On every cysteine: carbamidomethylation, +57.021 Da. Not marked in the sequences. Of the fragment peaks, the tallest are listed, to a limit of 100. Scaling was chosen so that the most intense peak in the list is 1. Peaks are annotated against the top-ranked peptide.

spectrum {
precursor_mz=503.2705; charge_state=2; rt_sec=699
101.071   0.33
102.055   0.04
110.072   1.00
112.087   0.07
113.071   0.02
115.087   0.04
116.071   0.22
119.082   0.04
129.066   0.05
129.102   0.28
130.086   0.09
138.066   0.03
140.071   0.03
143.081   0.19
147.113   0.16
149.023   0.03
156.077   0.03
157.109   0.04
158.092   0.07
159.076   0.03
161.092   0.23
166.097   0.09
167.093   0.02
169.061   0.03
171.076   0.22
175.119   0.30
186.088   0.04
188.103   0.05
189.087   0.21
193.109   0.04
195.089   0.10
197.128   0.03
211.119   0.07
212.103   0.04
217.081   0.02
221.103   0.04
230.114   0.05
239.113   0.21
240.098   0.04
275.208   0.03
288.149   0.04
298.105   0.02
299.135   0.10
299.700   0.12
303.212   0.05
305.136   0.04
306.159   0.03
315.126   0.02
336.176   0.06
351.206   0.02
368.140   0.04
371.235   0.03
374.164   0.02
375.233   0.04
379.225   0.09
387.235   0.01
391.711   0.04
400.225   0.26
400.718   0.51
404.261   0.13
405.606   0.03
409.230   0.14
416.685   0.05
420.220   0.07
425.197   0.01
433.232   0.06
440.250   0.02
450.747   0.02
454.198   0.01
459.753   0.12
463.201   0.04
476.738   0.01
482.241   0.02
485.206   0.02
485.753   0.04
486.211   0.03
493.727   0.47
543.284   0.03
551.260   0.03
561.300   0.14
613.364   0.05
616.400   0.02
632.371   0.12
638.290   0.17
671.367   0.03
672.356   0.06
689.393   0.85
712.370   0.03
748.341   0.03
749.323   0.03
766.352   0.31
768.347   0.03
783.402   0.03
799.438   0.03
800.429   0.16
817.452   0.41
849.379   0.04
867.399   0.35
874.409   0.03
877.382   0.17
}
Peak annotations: 147.113 -> y1+; 303.212 -> y2+; 404.261 -> y3+; 632.371 -> y5+; 689.393 -> y6+; 817.452 -> y7+; 409.230 -> y7++; 459.753 -> y8++; 189.087 -> b2+; 374.164 -> b4+; 129.102 -> y1-H2O+; 130.086 -> y1-NH3+; 387.235 -> y3-NH3+; 799.438 -> y7-H2O+; 800.429 -> y7-NH3+; 400.225 -> y7-H2O++; 400.718 -> y7-NH3++; 450.747 -> y8-H2O++; 171.076 -> b2-H2O+; 299.135 -> b3-H2O+; 161.092 -> a2+; 101.071 -> immonium Q; 102.055 -> immonium E; 112.087 -> immonium R-NH3
Interpretation: STQGEVTRK [0.99]
Mods: none | Chemical formula: C40H72N14O16 | Precursor error: +1.4 ppm | Matched intensity: 43% | Bond coverage: 7 of 8 | From protein: Intercellular adhesion molecule 1 (ICAM1, P05362) | Protein positions: 461-469 | Organism: Homo sapiens

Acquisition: Sample source (organism): Homo sapiens. Sample conditions: material: cell line; strain: DOV13. The digestion used trypsin. Peptide fragmentation: HCD.